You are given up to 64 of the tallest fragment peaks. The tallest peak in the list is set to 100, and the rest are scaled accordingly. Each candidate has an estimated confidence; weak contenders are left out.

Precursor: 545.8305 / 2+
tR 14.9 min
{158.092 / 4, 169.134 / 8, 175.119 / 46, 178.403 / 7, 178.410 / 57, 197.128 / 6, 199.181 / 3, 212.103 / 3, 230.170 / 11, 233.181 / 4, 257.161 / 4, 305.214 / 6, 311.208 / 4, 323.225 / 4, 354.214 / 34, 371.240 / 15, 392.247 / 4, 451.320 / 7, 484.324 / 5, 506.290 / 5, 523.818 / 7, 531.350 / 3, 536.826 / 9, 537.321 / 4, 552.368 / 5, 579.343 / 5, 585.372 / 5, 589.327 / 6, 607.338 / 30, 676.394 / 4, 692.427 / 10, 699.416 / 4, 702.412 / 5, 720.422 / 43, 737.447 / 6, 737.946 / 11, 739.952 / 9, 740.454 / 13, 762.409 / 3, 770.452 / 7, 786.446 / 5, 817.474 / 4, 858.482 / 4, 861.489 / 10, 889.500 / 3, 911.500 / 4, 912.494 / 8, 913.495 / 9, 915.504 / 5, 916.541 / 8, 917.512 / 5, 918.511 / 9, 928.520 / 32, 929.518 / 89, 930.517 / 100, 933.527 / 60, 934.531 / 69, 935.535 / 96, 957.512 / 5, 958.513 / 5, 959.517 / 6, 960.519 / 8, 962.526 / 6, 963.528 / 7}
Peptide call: [TMTpro]-SNTLPVR (99%)
Modified residues: a TMTpro tag on the N-terminus
Elemental formula: C41[13C]7H84N12[15N]2O14
Calculated mass: 1089.6467 Da
Mass error: -0.2 ppm
Bonds covered: 6 of 6
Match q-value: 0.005
Protein's organism: Homo sapiens
Residues whose order the peaks leave open: none
Annotated peaks: 158.09 y1-NH3, 175.12 y1, 257.16 y2-NH3, 305.21 tag ion, 354.21 y3-NH3, 371.24 y3, 392.25 b1, 484.32 y4, 506.29 b2, 536.83 parent-H2O++, 537.32 parent-NH3++, 579.34 a3, 585.37 y5, 589.33 b3-H2O, 607.34 b3, 692.43 a4, 699.42 y6, 702.41 b4-H2O, 720.42 b4, 817.47 b5, 916.54 b6

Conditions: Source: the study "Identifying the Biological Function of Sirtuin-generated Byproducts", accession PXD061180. This one is from Homo sapiens. Sample conditions: strain: HCT116; material: cell lysate; extract: soluble fraction after 48-58 °C heat gradient; multiplexed treatments: water control, O-acetyl-ADP-ribose, ADP-ribose, nicotinamide, NAD, AMP (1 mM each). Digestion was done with trypsin. Acquired on Orbitrap Fusion Lumos with HCD.